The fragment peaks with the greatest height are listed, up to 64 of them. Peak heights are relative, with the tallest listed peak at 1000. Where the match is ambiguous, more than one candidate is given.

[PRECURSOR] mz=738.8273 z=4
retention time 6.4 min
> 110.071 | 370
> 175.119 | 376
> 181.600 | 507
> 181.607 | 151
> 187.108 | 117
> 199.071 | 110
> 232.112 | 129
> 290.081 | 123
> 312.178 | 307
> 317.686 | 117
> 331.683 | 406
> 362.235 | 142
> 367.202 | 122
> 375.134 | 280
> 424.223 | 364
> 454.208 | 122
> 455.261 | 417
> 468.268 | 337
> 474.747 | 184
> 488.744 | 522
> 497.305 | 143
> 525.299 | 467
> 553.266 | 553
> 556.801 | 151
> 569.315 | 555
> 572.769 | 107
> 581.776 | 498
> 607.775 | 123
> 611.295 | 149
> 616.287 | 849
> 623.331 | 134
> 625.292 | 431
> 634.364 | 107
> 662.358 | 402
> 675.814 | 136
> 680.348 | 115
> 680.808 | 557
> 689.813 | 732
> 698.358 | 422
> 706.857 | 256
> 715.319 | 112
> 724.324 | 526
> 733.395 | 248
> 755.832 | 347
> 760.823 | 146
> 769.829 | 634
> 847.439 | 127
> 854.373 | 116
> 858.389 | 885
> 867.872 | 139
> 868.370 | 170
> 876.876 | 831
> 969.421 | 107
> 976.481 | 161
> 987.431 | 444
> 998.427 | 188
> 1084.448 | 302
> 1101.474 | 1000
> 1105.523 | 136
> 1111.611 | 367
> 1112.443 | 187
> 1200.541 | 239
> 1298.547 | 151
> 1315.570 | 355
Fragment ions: y9 1101.474 | y7 858.389 | b9-H2O++ 616.287 | b13++ 876.876 | b10++ 689.813 | b11++ 769.829 | b10-H2O++ 680.808 | y5 569.315 | b7++ 553.266 | b6++ 488.744 | b8++ 581.776 | b2 525.299 | y8 987.431 | b9++ 625.292 | y6 698.358 | b3++ 331.683 | b3 662.358 | y1 175.119 | imm. H 110.071 | b5++ 424.223 | y11 1315.570 | y4 468.268 | y2 312.178 | y9-NH3 1084.448 | internal C[+57.0215]VD 375.134 | b4 733.395 | y10 1200.541 | b13-NH3++ 868.370 | b6 976.481 | y11-NH3 1298.547 | b11-H2O++ 760.823 | a2 497.305 | b1 362.235 | b13-H2O++ 867.872 | b7 1105.523 | b5 847.439 | internal EC[+57.0215] 290.081 | b4++ 367.202 | y6-H2O 680.348 | a3 634.364 | b8-H2O++ 572.769 | y8-H2O 969.421
Putative IDs:
#1 [+304.2071]-GYHANEEGSEC[+57.0215]VDVNEC[+57.0215]ETGVHR 99%
Mods: a TMTpro tag on the N-terminus, carbamidomethylation on C11 and carbamidomethylation on C17; Share of listed intensity explained: 77%; Bonds covered: 21 of 22; Measured neutral mass: 2951.280 Da; Order not shown by the fragments: G20-V21

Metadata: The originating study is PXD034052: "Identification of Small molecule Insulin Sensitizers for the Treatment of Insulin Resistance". The sample originates from Mus musculus. Experimental condition: multiplex: pooled TMTpro-16plex channels of mixed experimental conditions. Enzyme: trypsin. MS2 spectra: HCD, acquired on Orbitrap Eclipse.